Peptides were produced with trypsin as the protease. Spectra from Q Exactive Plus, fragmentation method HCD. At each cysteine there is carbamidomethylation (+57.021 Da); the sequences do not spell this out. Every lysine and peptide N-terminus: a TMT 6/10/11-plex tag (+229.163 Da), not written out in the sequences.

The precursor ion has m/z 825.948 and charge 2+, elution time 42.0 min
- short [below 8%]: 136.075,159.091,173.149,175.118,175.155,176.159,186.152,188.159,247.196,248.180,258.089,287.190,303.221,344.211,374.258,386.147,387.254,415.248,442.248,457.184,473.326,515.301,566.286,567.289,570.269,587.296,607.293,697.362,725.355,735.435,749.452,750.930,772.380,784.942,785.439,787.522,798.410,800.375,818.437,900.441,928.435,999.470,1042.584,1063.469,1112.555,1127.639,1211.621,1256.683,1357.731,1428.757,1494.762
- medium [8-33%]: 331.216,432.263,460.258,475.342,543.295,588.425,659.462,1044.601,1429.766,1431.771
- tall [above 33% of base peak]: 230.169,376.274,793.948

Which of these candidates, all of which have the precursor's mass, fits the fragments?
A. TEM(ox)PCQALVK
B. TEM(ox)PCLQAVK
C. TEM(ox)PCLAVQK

Best fit: A

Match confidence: 0.99
Assignments:
m/z 376.274: y1
m/z 475.342: y2
m/z 588.425: y3
m/z 659.462: y4
m/z 787.522: y5
m/z 1044.601: y7
m/z 331.216: b1
m/z 460.258: b2
m/z 607.293: b3
m/z 1063.469: b7
m/z 1127.639: y8-CH4SO
m/z 1256.683: y9-CH4SO
m/z 442.248: b2-H2O
m/z 543.295: b3-CH4SO
m/z 800.375: b5-CH4SO
m/z 928.435: b6-CH4SO
m/z 999.470: b7-CH4SO
m/z 1112.555: b8-CH4SO
m/z 1211.621: b9-CH4SO
m/z 303.221: a1
m/z 432.263: a2
m/z 793.948: parent-CH4SO^2+
m/z 386.147: internal PCQ
m/z 457.184: internal PCQA
m/z 570.269: internal PCQAL
m/z 230.169: whole tag